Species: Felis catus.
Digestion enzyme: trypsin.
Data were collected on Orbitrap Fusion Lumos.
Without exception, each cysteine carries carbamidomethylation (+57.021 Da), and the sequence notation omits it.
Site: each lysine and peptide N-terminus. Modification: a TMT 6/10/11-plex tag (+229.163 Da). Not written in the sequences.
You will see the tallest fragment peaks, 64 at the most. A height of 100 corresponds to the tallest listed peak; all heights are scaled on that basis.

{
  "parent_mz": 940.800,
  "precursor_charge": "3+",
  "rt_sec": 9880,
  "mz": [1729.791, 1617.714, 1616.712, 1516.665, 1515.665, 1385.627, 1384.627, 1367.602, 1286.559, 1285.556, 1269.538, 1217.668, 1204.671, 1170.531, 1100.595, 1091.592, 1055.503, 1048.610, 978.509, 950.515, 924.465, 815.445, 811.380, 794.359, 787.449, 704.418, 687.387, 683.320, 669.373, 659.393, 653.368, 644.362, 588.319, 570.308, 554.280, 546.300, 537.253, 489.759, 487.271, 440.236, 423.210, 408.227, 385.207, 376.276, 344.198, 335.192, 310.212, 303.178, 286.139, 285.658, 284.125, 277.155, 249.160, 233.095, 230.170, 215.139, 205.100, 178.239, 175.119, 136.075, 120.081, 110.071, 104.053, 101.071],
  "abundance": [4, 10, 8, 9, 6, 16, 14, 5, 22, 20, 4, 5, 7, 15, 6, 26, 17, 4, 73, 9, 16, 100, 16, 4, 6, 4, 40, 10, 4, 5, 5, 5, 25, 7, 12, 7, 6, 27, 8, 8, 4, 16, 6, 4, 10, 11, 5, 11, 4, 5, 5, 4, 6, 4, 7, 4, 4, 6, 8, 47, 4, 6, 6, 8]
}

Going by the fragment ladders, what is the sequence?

The precursor sits at m/z 940.800 with charge 3+, so the neutral mass is 2819.378 Da.

y ions, from the C-terminus, starting at water plus a proton (19.018):
y1 175.119: +156.101 = R
y2 303.178: +128.059 = Q
y3 440.236: +137.058 = H
y4 554.280: +114.044 = N
y5 683.320: +129.040 = E
y6 811.380: +128.060 = Q
y7 924.465: +113.085 = L/I
y8 1055.503: +131.038 = M
y9 1170.531: +115.028 = D
y10 1285.556: +115.025 = D
y11 1384.627: +99.071 = V
y12 1515.665: +131.038 = M
y13 1616.712: +101.047 = T
y14 1729.791: +113.079 = L/I
From the final y ion to the whole peptide (MH+): 1090.59 = residues not identified by this step

From the N-terminus, the b series, with one proton (1.007) as its origin:
b2 487.271: +486.264 = a gap consistent with A + W, or C(+57.02) + P, or E + Q, after taking off the terminal +229.16
b3 588.319: +101.048 = T
b4 687.387: +99.068 = V
b5 815.445: +128.058 = Q
b6 978.509: +163.064 = Y
b7 1091.592: +113.083 = L/I
b8 1204.671: +113.079 = L/I

Together the steps give [gap 486.264]TVQYLLTMVDDMLQENHQR, with each open stretch written as its mass. L is written for L/I.

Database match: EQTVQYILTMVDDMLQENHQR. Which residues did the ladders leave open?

486.264 Da is (tmt)-EQ, whose residues add up to 486.264.
Peptide mass: 2819.379 Da (calculated).

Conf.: 99%
Fragment matches: imm. Q = 101.071, imm. M = 104.053, imm. H = 110.071, imm. Y = 136.075, y1 = 175.119, internal TM-CO = 205.100, internal LT = 215.139, tag ion = 230.170, internal TM = 233.095, internal YI-CO = 249.160, internal YI = 277.155, y2 = 303.178, y3-NH3 = 423.210, y3 = 440.236, b2 = 487.271, y4-NH3 = 537.253, y4 = 554.280, b3-H2O = 570.308, b3 = 588.319, a4 = 659.393, b4-H2O = 669.373, y5 = 683.320, b4 = 687.387, a5 = 787.449, y6-NH3 = 794.359, y6 = 811.380, b5 = 815.445, y7 = 924.465, a6 = 950.515, b6 = 978.509, y8 = 1055.503, b7 = 1091.592, y9 = 1170.531, b8 = 1204.671, y10 = 1285.556, y10 isotope = 1286.559, y11-NH3 = 1367.602, y11 = 1384.627, y11 isotope = 1385.627, y12 = 1515.665, y12 isotope = 1516.665, y13 = 1616.712, y13 isotope = 1617.714, y14 = 1729.791